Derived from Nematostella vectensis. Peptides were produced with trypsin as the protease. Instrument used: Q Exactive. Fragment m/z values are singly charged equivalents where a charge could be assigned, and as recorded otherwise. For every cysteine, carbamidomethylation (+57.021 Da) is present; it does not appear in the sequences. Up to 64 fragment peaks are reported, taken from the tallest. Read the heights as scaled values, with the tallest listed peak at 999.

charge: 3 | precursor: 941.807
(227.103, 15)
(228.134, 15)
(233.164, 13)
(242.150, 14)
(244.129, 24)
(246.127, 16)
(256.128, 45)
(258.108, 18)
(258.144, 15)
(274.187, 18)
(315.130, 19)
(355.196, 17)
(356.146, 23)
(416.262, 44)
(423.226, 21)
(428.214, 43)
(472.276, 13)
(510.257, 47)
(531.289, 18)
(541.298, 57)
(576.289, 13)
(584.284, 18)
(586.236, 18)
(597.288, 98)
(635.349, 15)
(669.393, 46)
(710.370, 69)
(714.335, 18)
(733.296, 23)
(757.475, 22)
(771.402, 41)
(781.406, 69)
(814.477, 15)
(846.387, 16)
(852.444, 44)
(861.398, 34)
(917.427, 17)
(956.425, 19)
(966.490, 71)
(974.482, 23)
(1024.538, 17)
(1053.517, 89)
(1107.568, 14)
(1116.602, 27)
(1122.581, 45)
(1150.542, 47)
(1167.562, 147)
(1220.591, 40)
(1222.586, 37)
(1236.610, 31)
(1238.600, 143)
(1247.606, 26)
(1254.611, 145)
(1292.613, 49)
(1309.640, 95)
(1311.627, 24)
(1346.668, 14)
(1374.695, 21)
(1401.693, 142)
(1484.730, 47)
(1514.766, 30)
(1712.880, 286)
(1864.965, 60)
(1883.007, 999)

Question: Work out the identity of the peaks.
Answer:
423.226 y3 +FEK
510.257 y4 +S
597.288 y5 +S
710.370 y6 +L
781.406 y7 +A
852.444 y8 +A
966.490 y9 +N
1053.517 y10 +S
1167.562 y11 +N
584.284 y11(2+)
1238.600 y12 +A
1309.640 y13 +A
428.214 b4
541.298 b5 +L
669.393 b6 +K
1024.538 b9 +PEE
1254.611 b11 +TE
1401.693 b12 +F
1514.766 b13 +L
258.144 y2-H2O
1150.542 y11-NH3
1220.591 y12-H2O
1292.613 y13-NH3
1346.668 y25-H2O(2+)
1107.568 b10-H2O
1236.610 b11-H2O
227.103 internal PE
242.150 internal QL
258.108 internal EQ
315.130 internal GEQ
355.196 internal KPE
356.146 internal PEE
586.236 internal PEETE

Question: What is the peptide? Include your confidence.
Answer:
1. LGEQLKPEETEFLAANSNAALSSFEK: very high

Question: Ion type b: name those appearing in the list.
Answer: b4, b5, b6, b9, b11, b12 and b13.

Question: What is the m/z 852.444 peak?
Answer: m/z 852.444 is y8: the last 8 residues (AALSSFEK), charge 1+.